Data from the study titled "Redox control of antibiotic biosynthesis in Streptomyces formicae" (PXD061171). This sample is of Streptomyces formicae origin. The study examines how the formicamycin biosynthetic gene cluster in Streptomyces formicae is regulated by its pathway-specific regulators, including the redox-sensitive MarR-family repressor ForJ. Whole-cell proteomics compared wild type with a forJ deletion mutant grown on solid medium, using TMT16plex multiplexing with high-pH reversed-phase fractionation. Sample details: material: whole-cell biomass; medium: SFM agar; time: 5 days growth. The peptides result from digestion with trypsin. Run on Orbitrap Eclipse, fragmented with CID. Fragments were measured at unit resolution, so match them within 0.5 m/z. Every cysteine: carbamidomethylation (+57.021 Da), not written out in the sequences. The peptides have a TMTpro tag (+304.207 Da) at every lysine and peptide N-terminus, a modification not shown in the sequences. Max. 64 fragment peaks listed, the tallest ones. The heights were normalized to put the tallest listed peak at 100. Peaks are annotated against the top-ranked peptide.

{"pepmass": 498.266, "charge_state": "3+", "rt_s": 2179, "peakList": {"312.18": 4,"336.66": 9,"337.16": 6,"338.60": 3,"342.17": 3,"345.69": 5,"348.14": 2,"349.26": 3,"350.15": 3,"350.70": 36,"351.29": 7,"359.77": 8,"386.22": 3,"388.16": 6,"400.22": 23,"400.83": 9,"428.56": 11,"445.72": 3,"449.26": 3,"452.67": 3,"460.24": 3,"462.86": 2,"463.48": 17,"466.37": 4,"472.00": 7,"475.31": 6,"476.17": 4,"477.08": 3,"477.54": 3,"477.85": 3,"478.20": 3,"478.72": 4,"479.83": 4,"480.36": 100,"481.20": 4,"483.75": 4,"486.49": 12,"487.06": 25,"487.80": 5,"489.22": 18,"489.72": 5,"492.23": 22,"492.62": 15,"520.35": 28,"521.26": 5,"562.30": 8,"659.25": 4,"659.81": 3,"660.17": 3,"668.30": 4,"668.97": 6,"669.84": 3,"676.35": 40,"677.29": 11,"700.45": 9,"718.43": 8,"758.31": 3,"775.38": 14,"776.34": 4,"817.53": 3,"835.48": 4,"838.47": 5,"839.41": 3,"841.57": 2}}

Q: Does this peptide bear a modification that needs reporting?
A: No, nothing to report.

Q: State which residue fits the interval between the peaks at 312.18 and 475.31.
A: The interval measures 163.13 and matches tyrosine (Y), residue mass 163.06.

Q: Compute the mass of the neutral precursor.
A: Evaluating 3 × (m/z − 1.00728) gives 1491.776 Da.

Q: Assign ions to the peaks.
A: y2 at 312.18 | y3 at 475.31 | y4 at 562.30 | y5 at 676.35 | y6 at 775.38 | b2 at 520.35 | b4 at 718.43 | b5 at 817.53 | b4-H2O at 700.45 | b5-H2O++ at 400.22 | parent-H2O+++ at 492.62 | b2 iso1 at 521.26 | y5 iso1 at 677.29 | y6 iso1 at 776.34

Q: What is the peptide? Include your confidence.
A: TNPTVNSYHR - 99%

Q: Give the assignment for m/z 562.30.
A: What appears at m/z 562.30 is y4, namely the last 4 residues (SYHR), charge 1+.

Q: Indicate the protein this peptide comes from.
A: Glutamine synthetase (KY5_2186, A0A291Q6Z0), residues 312 to 321; the same sequence is also encoded elsewhere (other genes: 1).